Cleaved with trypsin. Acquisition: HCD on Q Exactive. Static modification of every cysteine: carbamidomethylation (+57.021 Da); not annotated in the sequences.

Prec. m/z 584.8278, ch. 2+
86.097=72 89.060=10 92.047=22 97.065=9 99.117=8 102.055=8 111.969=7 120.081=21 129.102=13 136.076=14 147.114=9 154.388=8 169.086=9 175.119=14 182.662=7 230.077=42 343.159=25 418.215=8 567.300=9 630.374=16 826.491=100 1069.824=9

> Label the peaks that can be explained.
175.119 [y1 +R], 418.215 [y3 +GW], 630.374 [y5 +VL], 826.491 [y7 +PV], 230.077 [b2 +ND], 343.159 [b3 +L], 86.097 [imm L/I]

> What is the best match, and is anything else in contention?
NDLPVVLGWR
Confidence: very high, 98%

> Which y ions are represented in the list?
y1, y3, y5 and y7.